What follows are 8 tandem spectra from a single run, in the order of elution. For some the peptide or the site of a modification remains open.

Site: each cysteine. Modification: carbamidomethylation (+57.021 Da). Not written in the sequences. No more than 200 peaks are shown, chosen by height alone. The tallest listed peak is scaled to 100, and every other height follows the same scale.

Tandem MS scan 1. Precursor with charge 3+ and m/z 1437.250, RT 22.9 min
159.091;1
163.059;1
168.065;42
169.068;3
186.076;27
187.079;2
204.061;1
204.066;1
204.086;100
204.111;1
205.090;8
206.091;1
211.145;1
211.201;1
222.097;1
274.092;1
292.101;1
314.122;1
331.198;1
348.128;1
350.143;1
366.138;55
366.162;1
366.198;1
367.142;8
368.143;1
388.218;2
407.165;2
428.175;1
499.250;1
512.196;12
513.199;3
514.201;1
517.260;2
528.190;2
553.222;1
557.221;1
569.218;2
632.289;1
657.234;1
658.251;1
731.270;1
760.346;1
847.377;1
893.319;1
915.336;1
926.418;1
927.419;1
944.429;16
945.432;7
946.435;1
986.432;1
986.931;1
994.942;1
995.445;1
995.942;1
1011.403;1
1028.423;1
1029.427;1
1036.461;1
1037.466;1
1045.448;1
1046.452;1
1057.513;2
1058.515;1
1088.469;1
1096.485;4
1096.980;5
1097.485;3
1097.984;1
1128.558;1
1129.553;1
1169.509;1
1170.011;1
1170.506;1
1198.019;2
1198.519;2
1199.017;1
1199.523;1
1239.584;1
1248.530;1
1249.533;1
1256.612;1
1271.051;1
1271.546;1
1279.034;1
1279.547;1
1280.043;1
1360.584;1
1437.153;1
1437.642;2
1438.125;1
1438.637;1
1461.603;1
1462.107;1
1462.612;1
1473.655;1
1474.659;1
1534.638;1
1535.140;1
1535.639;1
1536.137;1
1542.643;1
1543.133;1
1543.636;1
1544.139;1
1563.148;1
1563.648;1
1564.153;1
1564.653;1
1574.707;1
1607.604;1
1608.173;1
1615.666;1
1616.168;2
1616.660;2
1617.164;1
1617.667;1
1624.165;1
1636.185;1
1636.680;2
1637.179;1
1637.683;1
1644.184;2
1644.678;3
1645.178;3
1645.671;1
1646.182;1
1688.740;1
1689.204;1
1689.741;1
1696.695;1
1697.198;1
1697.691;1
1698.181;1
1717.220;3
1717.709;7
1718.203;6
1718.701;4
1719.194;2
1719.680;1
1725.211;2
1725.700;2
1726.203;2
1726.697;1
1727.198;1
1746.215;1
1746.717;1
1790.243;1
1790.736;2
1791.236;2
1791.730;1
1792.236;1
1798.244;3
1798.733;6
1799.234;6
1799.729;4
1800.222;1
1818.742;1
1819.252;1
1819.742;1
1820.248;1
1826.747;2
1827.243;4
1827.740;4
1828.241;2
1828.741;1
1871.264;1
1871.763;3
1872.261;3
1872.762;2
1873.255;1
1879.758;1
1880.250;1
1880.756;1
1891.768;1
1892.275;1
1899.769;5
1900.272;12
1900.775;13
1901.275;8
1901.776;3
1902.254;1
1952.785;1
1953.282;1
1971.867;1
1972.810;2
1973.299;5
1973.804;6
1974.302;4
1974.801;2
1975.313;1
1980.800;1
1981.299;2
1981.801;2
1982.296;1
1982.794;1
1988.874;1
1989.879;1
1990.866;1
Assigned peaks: 388.22 y4, 517.26 y5, 632.29 y6, 944.43 y9, 1057.51 y10, 1128.56 y11, 1473.66 y14, 926.42 y9-H2O, 1028.42 b9-NH3, 168.07 HexNAc-2H2O oxonium, 186.08 HexNAc-H2O oxonium, 204.09 HexNAc oxonium, 366.14 HexHexNAc oxonium, 512.20 HexHexNAcFuc oxonium, 528.19 Hex2HexNAc oxonium, 1096.49 Y1++, 1169.51 Y1+Fuc++, 1198.02 Y2++, 1988.87 Y0, 211.15 int LP, 428.18 int PSQD, 557.22 int PSQDE, 169.07 HexNAc-2H2O oxonium isotope, 187.08 HexNAc-H2O oxonium isotope, 205.09 HexNAc oxonium isotope, 206.09 HexNAc oxonium 2nd isotope, 367.14 HexHexNAc oxonium isotope, 368.14 HexHexNAc oxonium 2nd isotope, 513.20 HexHexNAcFuc oxonium isotope, 514.20 HexHexNAcFuc oxonium 2nd isotope, 927.42 y9-H2O isotope, 945.43 y9 isotope, 946.44 y9 2nd isotope, 1029.43 b9-NH3 isotope, 1058.52 y10 isotope, 1096.98 Y1++ isotope, 1097.49 Y1++ 2nd isotope, 1097.98 Y1++ 3rd isotope, 1129.55 y11 isotope, 1170.01 Y1+Fuc++ isotope, 1170.51 Y1+Fuc++ 2nd isotope, 1198.52 Y2++ isotope, 1199.02 Y2++ 2nd isotope, 1199.52 Y2++ 3rd isotope, 1474.66 y14 isotope, 1989.88 Y0 isotope, 1990.87 Y0 2nd isotope
Putative IDs:
1) WNNTGCQALPSQDEGPSK carrying about 2321 Da of N-glycan of unsettled composition - 90%

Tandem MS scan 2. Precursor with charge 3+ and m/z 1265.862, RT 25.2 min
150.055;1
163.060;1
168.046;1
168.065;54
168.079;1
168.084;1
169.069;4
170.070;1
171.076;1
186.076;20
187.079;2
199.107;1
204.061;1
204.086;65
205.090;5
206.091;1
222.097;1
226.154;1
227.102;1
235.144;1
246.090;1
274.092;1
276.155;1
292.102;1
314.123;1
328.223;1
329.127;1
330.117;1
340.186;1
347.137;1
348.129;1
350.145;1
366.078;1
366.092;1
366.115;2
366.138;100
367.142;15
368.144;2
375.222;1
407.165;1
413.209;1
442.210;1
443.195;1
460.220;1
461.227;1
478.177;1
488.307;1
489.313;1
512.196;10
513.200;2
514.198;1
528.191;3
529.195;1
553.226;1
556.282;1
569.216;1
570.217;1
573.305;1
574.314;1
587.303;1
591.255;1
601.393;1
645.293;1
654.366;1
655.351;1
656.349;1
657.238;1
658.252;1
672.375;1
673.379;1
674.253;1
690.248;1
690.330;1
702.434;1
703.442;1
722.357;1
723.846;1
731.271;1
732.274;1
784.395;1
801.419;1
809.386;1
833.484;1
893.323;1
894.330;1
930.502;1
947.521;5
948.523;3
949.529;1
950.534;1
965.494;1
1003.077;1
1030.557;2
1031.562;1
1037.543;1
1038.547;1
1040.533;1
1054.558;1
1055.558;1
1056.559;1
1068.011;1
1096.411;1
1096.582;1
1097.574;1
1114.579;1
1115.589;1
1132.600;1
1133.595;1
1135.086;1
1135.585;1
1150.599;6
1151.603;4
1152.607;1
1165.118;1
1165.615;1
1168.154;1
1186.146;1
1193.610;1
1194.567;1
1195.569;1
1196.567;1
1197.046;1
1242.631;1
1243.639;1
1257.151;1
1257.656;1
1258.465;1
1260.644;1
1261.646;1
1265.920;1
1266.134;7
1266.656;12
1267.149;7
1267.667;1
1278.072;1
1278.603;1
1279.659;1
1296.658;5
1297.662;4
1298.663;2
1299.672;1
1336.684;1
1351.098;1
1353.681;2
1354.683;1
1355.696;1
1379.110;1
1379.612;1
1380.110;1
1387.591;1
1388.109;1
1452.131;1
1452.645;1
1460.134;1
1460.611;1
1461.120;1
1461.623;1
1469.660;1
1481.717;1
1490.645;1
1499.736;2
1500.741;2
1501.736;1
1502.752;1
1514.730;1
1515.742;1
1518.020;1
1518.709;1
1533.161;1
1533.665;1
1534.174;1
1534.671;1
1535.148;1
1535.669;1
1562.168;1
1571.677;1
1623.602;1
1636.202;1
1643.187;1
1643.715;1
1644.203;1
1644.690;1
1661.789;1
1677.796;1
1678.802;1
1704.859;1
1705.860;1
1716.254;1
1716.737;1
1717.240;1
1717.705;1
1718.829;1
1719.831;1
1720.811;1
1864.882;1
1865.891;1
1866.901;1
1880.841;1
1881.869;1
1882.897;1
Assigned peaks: 488.31 y4, 573.31 b5, 168.07 HexNAc-2H2O oxonium, 186.08 HexNAc-H2O oxonium, 204.09 HexNAc oxonium, 366.14 HexHexNAc oxonium, 512.20 HexHexNAcFuc oxonium, 528.19 Hex2HexNAc oxonium, 947.52 Y0, 1150.60 Y1, 1296.66 Y1+Fuc, 1353.68 Y2, 1499.74 Y2+Fuc, 328.22 int TLL, 169.07 HexNAc-2H2O oxonium isotope, 170.07 HexNAc-2H2O oxonium 2nd isotope, 187.08 HexNAc-H2O oxonium isotope, 205.09 HexNAc oxonium isotope, 206.09 HexNAc oxonium 2nd isotope, 367.14 HexHexNAc oxonium isotope, 368.14 HexHexNAc oxonium 2nd isotope, 489.31 y4 isotope, 513.20 HexHexNAcFuc oxonium isotope, 529.20 Hex2HexNAc oxonium isotope, 948.52 Y0 isotope, 949.53 Y0 2nd isotope, 950.53 Y0 3rd isotope, 1151.60 Y1 isotope, 1152.61 Y1 2nd isotope, 1297.66 Y1+Fuc isotope, 1298.66 Y1+Fuc 2nd isotope, 1299.67 Y1+Fuc 3rd isotope, 1354.68 Y2 isotope, 1355.70 Y2 2nd isotope, 1500.74 Y2+Fuc isotope, 1501.74 Y2+Fuc 2nd isotope, 1502.75 Y2+Fuc 3rd isotope
Putative IDs:
1) NMTLLVEK carrying about 2848 Da of N-glycan of unsettled composition - 90%

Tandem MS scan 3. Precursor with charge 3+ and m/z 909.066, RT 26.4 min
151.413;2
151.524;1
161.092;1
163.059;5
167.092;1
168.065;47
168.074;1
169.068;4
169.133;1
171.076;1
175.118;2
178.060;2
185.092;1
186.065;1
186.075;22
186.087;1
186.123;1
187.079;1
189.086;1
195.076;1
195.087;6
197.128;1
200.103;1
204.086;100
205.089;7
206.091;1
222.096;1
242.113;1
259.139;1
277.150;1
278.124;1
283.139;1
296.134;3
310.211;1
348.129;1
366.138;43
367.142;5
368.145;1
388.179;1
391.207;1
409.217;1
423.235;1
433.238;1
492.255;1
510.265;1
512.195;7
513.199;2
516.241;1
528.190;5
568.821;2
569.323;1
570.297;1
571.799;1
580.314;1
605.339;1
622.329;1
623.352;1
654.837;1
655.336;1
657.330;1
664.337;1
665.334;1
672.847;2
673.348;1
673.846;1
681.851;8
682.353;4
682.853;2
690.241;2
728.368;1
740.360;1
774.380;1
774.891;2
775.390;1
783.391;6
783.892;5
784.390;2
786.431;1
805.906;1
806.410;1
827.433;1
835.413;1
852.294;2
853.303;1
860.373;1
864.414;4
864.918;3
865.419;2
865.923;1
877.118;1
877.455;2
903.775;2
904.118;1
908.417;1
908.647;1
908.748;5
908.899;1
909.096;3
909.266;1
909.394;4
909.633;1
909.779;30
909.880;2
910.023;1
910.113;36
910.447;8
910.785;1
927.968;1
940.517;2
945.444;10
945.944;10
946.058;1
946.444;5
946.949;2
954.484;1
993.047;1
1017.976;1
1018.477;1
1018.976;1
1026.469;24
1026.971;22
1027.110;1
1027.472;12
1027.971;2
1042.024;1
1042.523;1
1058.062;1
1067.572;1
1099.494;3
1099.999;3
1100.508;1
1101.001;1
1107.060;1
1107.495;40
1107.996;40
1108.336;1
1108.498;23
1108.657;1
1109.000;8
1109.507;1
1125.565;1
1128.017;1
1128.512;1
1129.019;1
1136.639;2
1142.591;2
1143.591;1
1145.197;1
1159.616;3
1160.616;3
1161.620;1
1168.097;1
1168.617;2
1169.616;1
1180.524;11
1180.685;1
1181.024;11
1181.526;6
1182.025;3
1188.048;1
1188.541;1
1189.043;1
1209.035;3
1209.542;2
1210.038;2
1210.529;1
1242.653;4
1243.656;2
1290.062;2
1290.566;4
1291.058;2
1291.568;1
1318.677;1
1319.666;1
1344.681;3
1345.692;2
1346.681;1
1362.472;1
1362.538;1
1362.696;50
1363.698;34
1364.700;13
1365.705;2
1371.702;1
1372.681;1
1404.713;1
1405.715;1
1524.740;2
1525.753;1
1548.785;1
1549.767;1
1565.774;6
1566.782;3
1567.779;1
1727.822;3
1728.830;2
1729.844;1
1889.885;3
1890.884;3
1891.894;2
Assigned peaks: 175.12 y1, 195.09 b2, 296.13 b3, 278.12 b3-H2O, 492.26 b5-H2O, 605.34 b6-H2O, 168.07 HexNAc-2H2O oxonium, 186.08 HexNAc-H2O oxonium, 204.09 HexNAc oxonium, 366.14 HexHexNAc oxonium, 512.20 HexHexNAcFuc oxonium, 528.19 Hex2HexNAc oxonium, 580.31 Y0++, 681.85 Y1++, 783.39 Y2++, 864.41 Y3++, 945.44 Y4++, 1026.47 Y5++, 1159.62 Y0, 1362.70 Y1, 1565.77 Y2, 1727.82 Y3, 1889.89 Y4, 169.07 HexNAc-2H2O oxonium isotope, 187.08 HexNAc-H2O oxonium isotope, 205.09 HexNAc oxonium isotope, 206.09 HexNAc oxonium 2nd isotope, 367.14 HexHexNAc oxonium isotope, 368.15 HexHexNAc oxonium 2nd isotope, 513.20 HexHexNAcFuc oxonium isotope, 682.35 Y1++ isotope, 682.85 Y1++ 2nd isotope, 783.89 Y2++ isotope, 784.39 Y2++ 2nd isotope, 864.92 Y3++ isotope, 865.42 Y3++ 2nd isotope, 865.92 Y3++ 3rd isotope, 945.94 Y4++ isotope, 946.44 Y4++ 2nd isotope, 946.95 Y4++ 3rd isotope, 1026.97 Y5++ isotope, 1027.47 Y5++ 2nd isotope, 1027.97 Y5++ 3rd isotope, 1160.62 Y0 isotope, 1161.62 Y0 2nd isotope, 1363.70 Y1 isotope, 1364.70 Y1 2nd isotope, 1365.71 Y1 3rd isotope, 1566.78 Y2 isotope, 1567.78 Y2 2nd isotope, 1728.83 Y3 isotope, 1729.84 Y3 2nd isotope, 1890.88 Y4 isotope, 1891.89 Y4 2nd isotope
Putative IDs:
1) GHTLTLN[+1565.5601]FTR - 90%

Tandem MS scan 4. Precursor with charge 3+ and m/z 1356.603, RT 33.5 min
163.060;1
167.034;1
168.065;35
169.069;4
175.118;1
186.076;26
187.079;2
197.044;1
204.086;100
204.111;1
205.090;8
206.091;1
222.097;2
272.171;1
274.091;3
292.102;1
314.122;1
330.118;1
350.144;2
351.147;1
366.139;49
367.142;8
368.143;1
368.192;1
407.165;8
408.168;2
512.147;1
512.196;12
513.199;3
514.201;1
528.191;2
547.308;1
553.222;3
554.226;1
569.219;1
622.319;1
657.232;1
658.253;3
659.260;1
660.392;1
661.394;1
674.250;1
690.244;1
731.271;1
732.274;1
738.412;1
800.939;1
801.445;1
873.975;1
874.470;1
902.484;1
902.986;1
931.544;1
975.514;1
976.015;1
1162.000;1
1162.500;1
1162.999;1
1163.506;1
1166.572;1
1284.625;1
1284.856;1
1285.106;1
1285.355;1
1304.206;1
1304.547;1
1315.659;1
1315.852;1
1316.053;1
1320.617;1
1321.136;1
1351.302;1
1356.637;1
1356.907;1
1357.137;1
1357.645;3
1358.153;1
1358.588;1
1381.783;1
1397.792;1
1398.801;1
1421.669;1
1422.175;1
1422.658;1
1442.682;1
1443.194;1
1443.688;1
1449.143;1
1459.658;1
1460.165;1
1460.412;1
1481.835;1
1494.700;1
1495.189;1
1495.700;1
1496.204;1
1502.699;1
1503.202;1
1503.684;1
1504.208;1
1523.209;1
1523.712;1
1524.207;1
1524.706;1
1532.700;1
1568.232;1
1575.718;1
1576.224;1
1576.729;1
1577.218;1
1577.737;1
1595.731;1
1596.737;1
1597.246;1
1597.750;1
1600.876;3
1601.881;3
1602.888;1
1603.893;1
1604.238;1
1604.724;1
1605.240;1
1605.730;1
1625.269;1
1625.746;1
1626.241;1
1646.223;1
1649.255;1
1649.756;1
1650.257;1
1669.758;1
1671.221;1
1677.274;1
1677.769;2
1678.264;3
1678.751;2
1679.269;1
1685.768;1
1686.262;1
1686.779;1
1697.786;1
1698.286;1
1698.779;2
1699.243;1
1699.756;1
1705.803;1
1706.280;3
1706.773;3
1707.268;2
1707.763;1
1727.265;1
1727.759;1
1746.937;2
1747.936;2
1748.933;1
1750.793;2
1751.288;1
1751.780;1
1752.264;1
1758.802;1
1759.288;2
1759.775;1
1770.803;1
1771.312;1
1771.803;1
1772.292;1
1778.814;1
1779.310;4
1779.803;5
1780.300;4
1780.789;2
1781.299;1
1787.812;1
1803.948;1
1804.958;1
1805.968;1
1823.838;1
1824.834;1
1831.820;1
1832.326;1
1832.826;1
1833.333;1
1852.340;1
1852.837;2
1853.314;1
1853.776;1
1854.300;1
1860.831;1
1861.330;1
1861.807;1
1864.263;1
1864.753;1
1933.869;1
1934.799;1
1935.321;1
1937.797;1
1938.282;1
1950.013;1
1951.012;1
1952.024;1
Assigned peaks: -
Putative IDs: unidentified

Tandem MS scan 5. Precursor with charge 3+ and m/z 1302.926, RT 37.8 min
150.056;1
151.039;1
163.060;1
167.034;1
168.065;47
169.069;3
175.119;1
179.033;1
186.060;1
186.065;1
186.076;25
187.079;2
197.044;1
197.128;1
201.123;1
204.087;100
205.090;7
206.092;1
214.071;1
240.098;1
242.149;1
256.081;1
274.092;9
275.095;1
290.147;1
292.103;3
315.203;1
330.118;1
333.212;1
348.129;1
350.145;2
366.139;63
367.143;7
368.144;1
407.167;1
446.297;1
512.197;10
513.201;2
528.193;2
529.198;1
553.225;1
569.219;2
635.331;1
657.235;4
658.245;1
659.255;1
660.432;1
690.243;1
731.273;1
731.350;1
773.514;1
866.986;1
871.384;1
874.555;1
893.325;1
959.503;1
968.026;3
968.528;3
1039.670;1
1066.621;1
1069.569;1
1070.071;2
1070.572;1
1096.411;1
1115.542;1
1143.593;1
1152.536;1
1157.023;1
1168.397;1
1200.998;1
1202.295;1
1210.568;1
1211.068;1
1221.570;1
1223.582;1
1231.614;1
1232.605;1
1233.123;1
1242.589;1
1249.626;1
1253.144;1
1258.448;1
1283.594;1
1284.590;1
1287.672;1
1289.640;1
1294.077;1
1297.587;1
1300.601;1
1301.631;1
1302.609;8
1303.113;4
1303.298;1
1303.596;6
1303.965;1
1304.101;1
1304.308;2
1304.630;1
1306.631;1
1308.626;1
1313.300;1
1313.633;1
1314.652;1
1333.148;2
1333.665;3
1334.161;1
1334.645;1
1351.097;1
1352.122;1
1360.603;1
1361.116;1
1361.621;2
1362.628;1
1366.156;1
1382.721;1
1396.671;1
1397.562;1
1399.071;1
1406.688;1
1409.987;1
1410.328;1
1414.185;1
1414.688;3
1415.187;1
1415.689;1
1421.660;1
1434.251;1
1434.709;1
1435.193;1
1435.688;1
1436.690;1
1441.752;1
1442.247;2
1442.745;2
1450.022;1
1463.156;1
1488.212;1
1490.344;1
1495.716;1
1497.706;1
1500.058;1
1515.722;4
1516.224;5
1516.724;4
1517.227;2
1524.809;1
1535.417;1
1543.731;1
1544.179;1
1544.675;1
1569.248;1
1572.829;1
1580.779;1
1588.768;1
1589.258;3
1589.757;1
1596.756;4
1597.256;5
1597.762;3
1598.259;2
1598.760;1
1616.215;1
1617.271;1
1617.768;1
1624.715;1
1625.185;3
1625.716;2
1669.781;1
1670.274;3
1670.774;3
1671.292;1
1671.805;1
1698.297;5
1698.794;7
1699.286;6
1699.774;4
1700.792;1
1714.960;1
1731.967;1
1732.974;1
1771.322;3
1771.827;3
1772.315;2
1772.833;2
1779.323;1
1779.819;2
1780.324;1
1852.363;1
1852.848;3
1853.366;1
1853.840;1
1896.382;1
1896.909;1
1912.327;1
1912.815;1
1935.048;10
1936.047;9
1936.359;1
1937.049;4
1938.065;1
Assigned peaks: -
Putative IDs: unassigned

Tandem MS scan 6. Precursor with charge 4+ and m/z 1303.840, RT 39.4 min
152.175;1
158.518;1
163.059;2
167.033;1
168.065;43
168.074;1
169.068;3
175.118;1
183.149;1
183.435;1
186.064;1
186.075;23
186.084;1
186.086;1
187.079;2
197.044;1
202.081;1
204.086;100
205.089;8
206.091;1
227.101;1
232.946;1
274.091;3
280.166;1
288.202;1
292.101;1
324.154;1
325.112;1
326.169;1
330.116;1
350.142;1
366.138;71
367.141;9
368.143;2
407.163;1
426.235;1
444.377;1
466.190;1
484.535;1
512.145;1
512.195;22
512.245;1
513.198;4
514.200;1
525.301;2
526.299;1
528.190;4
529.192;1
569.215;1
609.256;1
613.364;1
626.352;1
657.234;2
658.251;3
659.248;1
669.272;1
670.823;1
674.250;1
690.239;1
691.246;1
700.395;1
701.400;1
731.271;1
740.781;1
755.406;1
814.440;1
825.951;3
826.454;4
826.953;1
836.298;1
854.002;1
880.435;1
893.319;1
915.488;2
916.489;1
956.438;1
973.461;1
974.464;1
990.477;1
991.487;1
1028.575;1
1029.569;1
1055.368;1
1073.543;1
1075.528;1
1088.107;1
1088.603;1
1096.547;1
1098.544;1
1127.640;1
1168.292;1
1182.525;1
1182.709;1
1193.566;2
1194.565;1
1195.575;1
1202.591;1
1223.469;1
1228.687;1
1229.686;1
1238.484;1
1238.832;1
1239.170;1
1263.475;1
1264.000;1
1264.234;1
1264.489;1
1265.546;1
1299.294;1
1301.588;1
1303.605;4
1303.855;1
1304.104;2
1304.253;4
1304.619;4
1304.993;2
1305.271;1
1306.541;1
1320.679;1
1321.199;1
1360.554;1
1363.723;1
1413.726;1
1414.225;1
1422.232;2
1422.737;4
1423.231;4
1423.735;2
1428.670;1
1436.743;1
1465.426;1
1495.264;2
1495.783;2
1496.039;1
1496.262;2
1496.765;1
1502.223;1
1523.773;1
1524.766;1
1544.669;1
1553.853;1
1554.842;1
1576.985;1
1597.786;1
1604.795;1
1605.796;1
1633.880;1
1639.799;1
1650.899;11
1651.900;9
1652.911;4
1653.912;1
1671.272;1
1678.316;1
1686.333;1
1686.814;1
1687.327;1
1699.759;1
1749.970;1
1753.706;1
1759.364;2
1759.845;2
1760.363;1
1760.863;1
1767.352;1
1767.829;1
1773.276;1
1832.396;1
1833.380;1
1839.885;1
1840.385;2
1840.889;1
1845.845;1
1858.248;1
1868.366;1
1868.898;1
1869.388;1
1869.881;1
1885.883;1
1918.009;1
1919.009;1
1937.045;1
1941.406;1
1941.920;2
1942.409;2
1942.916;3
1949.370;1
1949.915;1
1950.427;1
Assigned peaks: 700.40 y6, 814.44 y7, 915.49 y8, 1028.58 y9, 1228.69 y11, 1650.90 y15, 825.95 y15++, 990.48 b9, 973.46 b9-NH3, 168.07 HexNAc-2H2O oxonium, 186.08 HexNAc-H2O oxonium, 204.09 HexNAc oxonium, 274.09 NeuAc-H2O oxonium, 292.10 NeuAc oxonium, 366.14 HexHexNAc oxonium, 512.20 HexHexNAcFuc oxonium, 528.19 Hex2HexNAc oxonium, 657.23 HexHexNAcNeuAc oxonium, 1422.23 Y1++, 1495.26 Y1+Fuc++, 202.08 int NS, 227.10 int PE, 324.15 int PPE, 326.17 int PEV, 426.24 int PITN, 525.30 int PITNV, 169.07 HexNAc-2H2O oxonium isotope, 187.08 HexNAc-H2O oxonium isotope, 205.09 HexNAc oxonium isotope, 206.09 HexNAc oxonium 2nd isotope, 367.14 HexHexNAc oxonium isotope, 368.14 HexHexNAc oxonium 2nd isotope, 513.20 HexHexNAcFuc oxonium isotope, 514.20 HexHexNAcFuc oxonium 2nd isotope, 526.30 int PITNV isotope, 529.19 Hex2HexNAc oxonium isotope, 701.40 y6 isotope, 826.45 y15++ isotope, 826.95 y15++ 2nd isotope, 916.49 y8 isotope, 974.46 b9-NH3 isotope, 991.49 b9 isotope, 1029.57 y9 isotope, 1229.69 y11 isotope, 1422.74 Y1++ isotope, 1423.23 Y1++ 2nd isotope, 1423.74 Y1++ 3rd isotope, 1651.90 y15 isotope, 1652.91 y15 2nd isotope, 1653.91 y15 3rd isotope
Putative IDs:
1) SNYTPITNVPPEVTVLTNSPVELR plus an N-glycan near 2571 Da; its composition is open, taking the precursor as the M+1 isotope peak - 90%

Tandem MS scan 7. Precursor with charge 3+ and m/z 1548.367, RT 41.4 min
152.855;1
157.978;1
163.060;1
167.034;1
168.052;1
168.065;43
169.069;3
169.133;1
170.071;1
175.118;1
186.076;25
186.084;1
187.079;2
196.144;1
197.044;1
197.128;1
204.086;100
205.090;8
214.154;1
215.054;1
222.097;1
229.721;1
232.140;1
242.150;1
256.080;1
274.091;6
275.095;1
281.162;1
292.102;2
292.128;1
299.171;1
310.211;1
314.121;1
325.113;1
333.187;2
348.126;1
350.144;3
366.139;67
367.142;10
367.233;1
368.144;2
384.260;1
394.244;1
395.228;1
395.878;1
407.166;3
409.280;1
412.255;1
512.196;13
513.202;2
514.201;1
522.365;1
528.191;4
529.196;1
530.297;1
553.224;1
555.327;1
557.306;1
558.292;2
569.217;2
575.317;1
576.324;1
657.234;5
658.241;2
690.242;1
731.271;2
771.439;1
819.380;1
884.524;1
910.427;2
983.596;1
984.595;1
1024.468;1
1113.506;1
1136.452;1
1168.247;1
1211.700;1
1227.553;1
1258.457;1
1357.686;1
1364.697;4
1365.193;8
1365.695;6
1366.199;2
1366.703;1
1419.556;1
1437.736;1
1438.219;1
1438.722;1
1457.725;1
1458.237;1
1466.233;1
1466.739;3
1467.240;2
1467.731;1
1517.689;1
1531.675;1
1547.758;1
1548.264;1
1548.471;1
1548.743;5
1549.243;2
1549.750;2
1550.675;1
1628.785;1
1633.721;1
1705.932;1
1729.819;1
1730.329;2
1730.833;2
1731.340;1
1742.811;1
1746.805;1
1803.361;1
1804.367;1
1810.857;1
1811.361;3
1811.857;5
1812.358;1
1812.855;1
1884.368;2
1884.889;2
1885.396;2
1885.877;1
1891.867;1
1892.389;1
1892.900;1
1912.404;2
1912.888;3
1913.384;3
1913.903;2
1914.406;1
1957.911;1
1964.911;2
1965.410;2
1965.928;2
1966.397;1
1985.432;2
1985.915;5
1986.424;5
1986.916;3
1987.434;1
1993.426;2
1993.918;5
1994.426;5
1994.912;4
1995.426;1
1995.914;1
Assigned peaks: -
Putative IDs: not identified

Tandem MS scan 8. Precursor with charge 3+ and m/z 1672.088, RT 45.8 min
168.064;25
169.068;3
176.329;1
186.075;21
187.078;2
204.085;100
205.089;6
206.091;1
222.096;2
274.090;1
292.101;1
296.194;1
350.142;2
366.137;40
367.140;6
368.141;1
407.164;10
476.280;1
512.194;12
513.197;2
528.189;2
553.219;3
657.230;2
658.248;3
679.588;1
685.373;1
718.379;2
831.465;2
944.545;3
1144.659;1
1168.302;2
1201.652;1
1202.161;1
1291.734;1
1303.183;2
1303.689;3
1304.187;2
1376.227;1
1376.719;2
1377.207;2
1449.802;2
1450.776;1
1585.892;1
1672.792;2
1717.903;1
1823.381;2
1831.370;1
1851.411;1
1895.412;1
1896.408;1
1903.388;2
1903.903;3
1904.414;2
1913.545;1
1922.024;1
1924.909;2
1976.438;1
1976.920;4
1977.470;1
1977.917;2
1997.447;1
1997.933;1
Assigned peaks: 718.38 y6, 831.47 y7, 944.55 y8, 1144.66 y10, 1449.80 y13, 1717.90 y16, 296.19 b3-H2O, 168.06 HexNAc-2H2O oxonium, 186.08 HexNAc-H2O oxonium, 204.09 HexNAc oxonium, 274.09 NeuAc-H2O oxonium, 292.10 NeuAc oxonium, 366.14 HexHexNAc oxonium, 512.19 HexHexNAcFuc oxonium, 528.19 Hex2HexNAc oxonium, 657.23 HexHexNAcNeuAc oxonium, 1201.65 Y0++, 1303.18 Y1++, 1376.23 Y1+Fuc++, 169.07 HexNAc-2H2O oxonium isotope, 187.08 HexNAc-H2O oxonium isotope, 205.09 HexNAc oxonium isotope, 206.09 HexNAc oxonium 2nd isotope, 367.14 HexHexNAc oxonium isotope, 368.14 HexHexNAc oxonium 2nd isotope, 513.20 HexHexNAcFuc oxonium isotope, 1202.16 Y0++ isotope, 1303.69 Y1++ isotope, 1304.19 Y1++ 2nd isotope, 1376.72 Y1+Fuc++ isotope
Putative IDs:
1) LSLLEEPGNGTFTVILNQLTSR carrying about 2612 Da of N-glycan of unsettled composition - 90%

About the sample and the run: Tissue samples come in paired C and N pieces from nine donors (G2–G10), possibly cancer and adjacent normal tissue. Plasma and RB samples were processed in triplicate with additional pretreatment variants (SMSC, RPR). The proteins were cleaved with trypsin. Fragmentation was done with HCD.